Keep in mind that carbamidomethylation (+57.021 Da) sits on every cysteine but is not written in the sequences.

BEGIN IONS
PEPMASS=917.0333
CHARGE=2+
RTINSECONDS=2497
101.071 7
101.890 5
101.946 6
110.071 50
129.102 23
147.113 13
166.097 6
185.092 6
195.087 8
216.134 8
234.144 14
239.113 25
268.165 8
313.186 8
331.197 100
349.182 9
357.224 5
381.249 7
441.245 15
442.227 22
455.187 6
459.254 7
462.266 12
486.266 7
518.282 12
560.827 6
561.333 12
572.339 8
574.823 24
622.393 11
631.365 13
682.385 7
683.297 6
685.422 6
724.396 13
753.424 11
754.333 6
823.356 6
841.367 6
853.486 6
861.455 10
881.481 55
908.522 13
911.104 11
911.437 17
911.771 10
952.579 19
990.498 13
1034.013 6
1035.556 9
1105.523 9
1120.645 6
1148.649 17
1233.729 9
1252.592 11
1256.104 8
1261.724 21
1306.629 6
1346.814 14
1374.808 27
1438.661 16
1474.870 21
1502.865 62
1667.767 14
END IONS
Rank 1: SLREPVAQPGLLLQPSK (99%)
Mods: none
Calculated mass: 1832.0520 Da
Precursor mass error: +0.0 ppm
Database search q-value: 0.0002
From protein: Protein TANC1 (TANC1, Q9C0D5)
Position in protein: 1513-1529
Precursor neutral mass: 1832.052 Da
Residues whose order the peaks leave open: S1-R3, P5-V6, P9-G10
Assignments: y3 (331.20), b14 (1502.87), b8 (881.48), b13 (1374.81), b11^2+ (574.82), y1-H2O (129.10), y4-NH3 (442.23), a14 (1474.87), b12 (1261.72), y9 (952.58), b11 (1148.65), b8^2+ (441.25), y2 (234.14), a13 (1346.81), y1 (147.11), precursor-NH3^2+ (908.52), b12^2+ (631.37), b10^2+ (518.28), int PGLLLQ (622.39), b7 (753.42), a12 (1233.73), b10 (1035.56), y3-H2O (313.19), y5 (572.34), int PVA (268.17), y2-H2O (216.13), b6 (682.39), int PGLL (381.25), b4 (486.27), y4 (459.25), imm. Q (101.07), y6 (685.42), a8 (853.49), int PS (185.09), a11 (1120.65), b3 (357.22)

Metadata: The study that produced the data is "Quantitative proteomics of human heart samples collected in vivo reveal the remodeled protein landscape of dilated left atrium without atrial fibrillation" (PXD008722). This sample is of Homo sapiens origin. The sample: material: right atrium biopsy; clinical group: mitral valve regurgitation; fraction: 3. Digestion of the proteins employed trypsin. Data were collected with HCD fragmentation on Q Exactive.